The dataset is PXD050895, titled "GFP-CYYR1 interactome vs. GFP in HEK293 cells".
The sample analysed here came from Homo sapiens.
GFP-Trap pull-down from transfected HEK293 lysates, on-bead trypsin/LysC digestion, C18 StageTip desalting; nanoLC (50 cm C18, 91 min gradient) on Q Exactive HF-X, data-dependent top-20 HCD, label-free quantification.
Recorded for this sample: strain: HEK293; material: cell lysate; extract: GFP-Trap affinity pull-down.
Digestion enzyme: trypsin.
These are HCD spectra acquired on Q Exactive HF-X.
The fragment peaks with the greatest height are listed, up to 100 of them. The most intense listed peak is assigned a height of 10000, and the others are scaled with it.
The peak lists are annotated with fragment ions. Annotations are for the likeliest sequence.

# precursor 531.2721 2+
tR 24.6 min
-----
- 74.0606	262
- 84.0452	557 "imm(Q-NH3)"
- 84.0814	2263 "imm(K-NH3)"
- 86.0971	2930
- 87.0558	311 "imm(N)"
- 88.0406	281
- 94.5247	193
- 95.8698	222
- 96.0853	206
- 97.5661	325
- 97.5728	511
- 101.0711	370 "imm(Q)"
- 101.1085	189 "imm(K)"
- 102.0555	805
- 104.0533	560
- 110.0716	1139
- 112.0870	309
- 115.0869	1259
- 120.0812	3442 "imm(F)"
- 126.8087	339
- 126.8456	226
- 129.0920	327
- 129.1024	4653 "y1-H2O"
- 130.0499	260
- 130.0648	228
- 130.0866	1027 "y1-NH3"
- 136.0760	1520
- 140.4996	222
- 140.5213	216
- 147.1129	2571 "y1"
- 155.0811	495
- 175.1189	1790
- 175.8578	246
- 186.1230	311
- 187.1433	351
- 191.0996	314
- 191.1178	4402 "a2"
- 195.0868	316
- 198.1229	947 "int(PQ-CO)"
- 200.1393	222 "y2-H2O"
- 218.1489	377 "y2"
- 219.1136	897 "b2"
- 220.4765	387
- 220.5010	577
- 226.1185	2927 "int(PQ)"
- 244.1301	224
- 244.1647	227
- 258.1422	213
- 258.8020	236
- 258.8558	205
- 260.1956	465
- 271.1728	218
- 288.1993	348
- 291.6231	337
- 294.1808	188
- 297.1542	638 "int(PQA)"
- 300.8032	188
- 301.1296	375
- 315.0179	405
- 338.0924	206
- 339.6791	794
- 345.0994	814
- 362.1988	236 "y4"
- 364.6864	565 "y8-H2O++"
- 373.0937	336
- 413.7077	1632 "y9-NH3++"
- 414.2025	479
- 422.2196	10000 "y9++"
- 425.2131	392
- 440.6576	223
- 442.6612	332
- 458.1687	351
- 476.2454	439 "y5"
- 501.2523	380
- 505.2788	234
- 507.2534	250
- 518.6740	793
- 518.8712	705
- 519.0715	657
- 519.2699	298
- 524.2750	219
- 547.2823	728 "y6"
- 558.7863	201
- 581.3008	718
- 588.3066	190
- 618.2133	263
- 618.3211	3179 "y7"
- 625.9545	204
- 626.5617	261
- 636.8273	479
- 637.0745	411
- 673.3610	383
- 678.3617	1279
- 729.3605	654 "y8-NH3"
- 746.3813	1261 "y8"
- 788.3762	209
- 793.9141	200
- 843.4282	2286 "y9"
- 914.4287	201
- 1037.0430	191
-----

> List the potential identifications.
AFPQAANGSAK
Confidence: very high
Other candidates: none close